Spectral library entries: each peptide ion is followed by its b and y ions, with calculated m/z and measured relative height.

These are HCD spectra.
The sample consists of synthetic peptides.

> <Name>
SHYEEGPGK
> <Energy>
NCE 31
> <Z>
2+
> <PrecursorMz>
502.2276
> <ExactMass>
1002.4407
mass         intensity    ion
147.113      156          y1
204.134      46           y2
225.098      970          b2
301.187      316          y3
358.208      360          y4
388.162      184          b3
458.712      407          y8^2+
487.251      93           y5
616.294      214          y6
646.247      50           b5
703.268      67           b6
779.357      999          y7

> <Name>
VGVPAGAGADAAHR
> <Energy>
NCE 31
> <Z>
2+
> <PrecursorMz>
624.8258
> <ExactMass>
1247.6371
mass         intensity    ion
157.097      16           b2
175.119      23           y1
256.166      28           b3
312.178      14           y2
353.218      7            b4
383.215      8            y3
413.202      26           y9^2+
424.255      14           b5
448.720      31           y10^2+
454.252      37           y4
481.277      9            b6
497.247      999          y11^2+
546.781      41           y12^2+
552.314      11           b7
569.279      24           y5
575.292      6            y13^2+
640.316      15           y6
697.338      95           y7
768.375      29           y8
825.396      129          y9
896.433      78           y10
993.486      185          y11
1149.576     3            y13

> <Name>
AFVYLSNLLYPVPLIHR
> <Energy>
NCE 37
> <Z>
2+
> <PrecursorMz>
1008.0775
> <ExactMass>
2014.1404
mass         intensity    ion
175.119      344          y1
219.113      999          b2
312.178      193          y2
318.181      788          b3
425.262      93           y3
481.245      126          b4
497.795      3            y8^2+
538.346      20           y4
594.329      59           b5
635.399      422          y5
681.361      20           b6
734.467      43           y6
795.404      14           b7
831.520      907          y7
908.488      54           b8
994.583      504          y8
1107.667     390          y9
1220.751     116          y10
1334.794     126          y11
1421.826     269          y12
1534.910     74           y13
1697.974     30           y14

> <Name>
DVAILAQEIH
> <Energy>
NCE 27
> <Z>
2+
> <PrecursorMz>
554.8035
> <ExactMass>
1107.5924
mass         intensity    ion
156.077      999          y1
215.103      294          b2
269.161      175          y2
286.140      579          b3
355.695      38           y6^2+
398.203      63           y3
399.224      298          b4
412.237      70           y7^2+
597.299      282          y5
710.383      500          y6
823.467      120          y7
894.504      245          y8

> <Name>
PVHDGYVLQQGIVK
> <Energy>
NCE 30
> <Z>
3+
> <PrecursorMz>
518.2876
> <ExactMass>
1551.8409
mass         intensity    ion
147.113      223          y1
197.128      71           b2
246.181      159          y2
253.622      38           b5^2+
334.187      65           b3
335.153      127          b6^2+
336.706      67           y6^2+
384.687      111          b7^2+
393.248      155          y7^2+
416.287      270          y4
441.229      54           b8^2+
449.214      78           b4
506.236      161          b5
544.345      356          y5
597.799      33           b11^2+
669.299      999          b6
672.404      606          y6
768.367      774          b7
785.488      638          y7
881.452      145          b8
884.556      83           y8
1009.510     35           b9

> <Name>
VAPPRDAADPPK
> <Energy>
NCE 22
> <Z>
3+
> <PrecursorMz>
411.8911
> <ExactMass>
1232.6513
mass         intensity    ion
147.113      14           y1
171.113      212          b2
244.166      34           y2
268.166      3            b3
341.218      718          y3
435.227      2            y8^2+
447.227      5            b9^2+
456.245      2            y4
483.754      48           y9^2+
532.280      999          y10^2+
567.799      138          y11^2+
598.320      4            y6
893.448      2            b9

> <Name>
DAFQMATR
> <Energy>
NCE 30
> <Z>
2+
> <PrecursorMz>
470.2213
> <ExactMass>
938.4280
mass         intensity    ion
175.119      145          y1
187.071      226          b2
276.167      99           y2
303.655      24           y5^2+
334.140      72           b3
347.204      331          y3
377.189      62           y6^2+
462.198      18           b4
478.244      999          y4
593.239      5            b5
606.303      837          y5
753.371      437          y6